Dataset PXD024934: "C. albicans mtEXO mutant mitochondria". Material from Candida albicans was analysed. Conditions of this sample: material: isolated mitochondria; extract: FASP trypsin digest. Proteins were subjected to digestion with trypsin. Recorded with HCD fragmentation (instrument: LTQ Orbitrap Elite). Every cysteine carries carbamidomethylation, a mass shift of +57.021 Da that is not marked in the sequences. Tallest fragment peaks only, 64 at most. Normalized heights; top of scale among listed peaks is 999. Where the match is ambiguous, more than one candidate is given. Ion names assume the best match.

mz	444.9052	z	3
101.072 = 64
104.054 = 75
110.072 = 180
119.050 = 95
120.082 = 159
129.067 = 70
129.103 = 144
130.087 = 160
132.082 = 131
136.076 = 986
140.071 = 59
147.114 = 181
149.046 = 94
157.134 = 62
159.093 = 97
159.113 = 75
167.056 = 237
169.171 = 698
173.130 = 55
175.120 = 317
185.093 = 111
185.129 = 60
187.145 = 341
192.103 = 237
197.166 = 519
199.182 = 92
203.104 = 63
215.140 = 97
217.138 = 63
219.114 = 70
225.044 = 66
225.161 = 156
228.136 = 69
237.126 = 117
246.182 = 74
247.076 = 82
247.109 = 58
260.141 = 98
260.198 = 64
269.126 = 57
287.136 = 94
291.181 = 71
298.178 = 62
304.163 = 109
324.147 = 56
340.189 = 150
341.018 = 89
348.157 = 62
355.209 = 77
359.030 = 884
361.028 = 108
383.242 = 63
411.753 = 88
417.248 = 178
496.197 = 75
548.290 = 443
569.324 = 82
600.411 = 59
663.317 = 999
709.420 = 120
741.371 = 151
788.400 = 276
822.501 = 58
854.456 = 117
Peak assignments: 136.076 [imm. Y] | 147.114 [y1] | 110.072 [imm. H] | 130.087 [y1-NH3] | 741.371 [y6] | 129.103 [y1-H2O] | 854.456 [y7] | 237.126 [a2] | 159.093 [imm. W] | 569.324 [y4] | 496.197 [int GDWH] | 246.182 [y2] | 383.242 [y3] | 348.157 [b3-H2O] | 247.109 [b2-H2O]
Leading candidate: YTTLLGDWHVK
Confidence in the match: 98%
Modified residues: none
Formula: C63H93N15O17
Calculated mass: 1331.6874 Da
Share of listed intensity explained: 23%
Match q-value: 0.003
Protein's organism: Candida albicans
Measured neutral mass: 1331.694 Da
Termini: one end was not made by the enzyme
Residues the ladder does not order: Y1-L4, G6-D7